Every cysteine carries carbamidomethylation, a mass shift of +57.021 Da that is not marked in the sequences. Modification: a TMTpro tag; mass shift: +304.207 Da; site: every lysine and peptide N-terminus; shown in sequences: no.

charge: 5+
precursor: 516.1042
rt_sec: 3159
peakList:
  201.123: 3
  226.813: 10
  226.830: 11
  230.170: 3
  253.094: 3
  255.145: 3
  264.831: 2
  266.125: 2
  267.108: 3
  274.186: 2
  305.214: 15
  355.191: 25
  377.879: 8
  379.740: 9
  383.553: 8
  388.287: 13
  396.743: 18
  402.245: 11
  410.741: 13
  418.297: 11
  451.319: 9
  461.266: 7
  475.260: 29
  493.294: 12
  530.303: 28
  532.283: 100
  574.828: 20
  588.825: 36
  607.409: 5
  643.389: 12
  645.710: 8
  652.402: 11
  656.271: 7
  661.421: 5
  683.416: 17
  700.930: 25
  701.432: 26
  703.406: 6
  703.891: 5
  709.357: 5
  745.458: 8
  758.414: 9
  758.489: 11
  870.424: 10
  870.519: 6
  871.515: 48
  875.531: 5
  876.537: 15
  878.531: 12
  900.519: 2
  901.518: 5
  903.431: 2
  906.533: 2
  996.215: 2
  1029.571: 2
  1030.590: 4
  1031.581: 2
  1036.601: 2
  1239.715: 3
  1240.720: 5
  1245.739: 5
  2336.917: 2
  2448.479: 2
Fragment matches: y2+ +VR 274.19, y3+ +Q 402.25, y4+ +Q 530.30, y5+ +I 643.39, y6+ +D 758.41, y8++ +LK 652.40, y9++ +P 700.93, b1+ +I 418.30, b3+ +HQ 683.42, b4++ +H 410.74, b5++ +E 475.26, b6++ +N 532.28, b6+++ 355.19, b7++ +I 588.83, int(HQ) 266.13, int(HE) 267.11, int(LKD) 661.42, intact tag 305.21, y9++ M+1 701.43
Call: IHQHENIPLKDIQQVR 99%
Mods: only the fixed ones; Calculated monoisotopic mass: 2575.4844 Da; Intensity explained: 54%; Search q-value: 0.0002; Source protein: Magnesium and cobalt transport protein (corA, Q6MP36); Taxon: Bdellovibrio bacteriovorus; Measured neutral mass: 2575.485 Da; Order taken from the database: H2-Q3, L9-K10, V15-R16

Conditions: This sample is of Bdellovibrio bacteriovorus HD100 origin. Conditions of this sample: strain: HD100 and K-12 MG1655; material: cell pellet; genotype: wild type; medium: Ca/HEPES buffer. Digestion: trypsin. Spectra were acquired on Orbitrap Fusion Lumos.